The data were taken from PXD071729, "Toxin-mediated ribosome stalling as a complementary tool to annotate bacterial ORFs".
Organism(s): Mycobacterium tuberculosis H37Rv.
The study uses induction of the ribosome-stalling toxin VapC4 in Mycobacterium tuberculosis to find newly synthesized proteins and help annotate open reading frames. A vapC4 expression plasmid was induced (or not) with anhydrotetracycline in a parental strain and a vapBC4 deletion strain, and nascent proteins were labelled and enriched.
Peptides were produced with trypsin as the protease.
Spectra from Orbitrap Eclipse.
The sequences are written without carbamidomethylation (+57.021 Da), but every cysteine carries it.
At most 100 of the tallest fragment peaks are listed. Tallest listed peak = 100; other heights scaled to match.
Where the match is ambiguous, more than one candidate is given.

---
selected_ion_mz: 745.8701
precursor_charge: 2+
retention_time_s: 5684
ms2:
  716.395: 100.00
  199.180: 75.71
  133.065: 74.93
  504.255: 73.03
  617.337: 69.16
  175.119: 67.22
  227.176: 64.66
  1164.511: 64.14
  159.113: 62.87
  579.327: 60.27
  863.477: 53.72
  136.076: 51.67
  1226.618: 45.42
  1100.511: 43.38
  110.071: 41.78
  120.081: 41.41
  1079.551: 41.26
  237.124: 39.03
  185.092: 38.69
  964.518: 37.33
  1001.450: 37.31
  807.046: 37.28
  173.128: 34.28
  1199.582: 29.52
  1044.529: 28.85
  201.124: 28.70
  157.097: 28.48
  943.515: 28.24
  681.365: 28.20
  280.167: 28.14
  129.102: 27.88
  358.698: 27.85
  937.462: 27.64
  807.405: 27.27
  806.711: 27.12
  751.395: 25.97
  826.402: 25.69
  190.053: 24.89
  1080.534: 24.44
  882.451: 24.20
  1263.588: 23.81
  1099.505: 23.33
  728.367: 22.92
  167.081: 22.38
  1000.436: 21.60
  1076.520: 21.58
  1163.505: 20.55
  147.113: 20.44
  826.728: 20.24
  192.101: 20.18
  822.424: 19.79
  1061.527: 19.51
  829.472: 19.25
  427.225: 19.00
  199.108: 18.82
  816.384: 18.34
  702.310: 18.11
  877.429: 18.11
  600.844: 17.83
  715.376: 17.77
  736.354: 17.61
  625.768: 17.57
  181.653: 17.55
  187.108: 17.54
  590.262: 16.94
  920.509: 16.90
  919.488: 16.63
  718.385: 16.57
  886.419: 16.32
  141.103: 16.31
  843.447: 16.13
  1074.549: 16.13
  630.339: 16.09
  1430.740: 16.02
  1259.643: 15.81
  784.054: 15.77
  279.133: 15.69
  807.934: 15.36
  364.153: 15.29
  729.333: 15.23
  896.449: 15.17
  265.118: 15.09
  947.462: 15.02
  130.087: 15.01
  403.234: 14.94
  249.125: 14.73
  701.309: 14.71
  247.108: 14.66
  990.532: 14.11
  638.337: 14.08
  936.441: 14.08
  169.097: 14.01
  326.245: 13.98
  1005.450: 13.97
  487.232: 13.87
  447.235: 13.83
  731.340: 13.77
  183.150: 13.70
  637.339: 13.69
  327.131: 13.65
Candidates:
  YTFDTFVIGASNR - 99%
Mods: none | Molecular formula: C68H99N17O21 | Calculated monoisotopic mass: 1489.7201 Da | Bond coverage: 8 of 12 | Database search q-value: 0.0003 | Organism: Mycobacterium tuberculosis | Precursor neutral mass: 1489.726 Da
Interpreted peaks:
120.081 F immonium
136.076 Y immonium
175.119 y(1)+
237.124 a(2)+
247.108 b(2)-H2O+
265.118 b(2)+
364.153 internal TFD
447.235 y(4)+
487.232 y(5)-NH3+
504.255 y(5)+
617.337 y(6)+
863.477 y(8)+
964.518 y(9)+
1061.527 y(10)-H2O+
1079.551 y(10)+
1226.618 y(11)+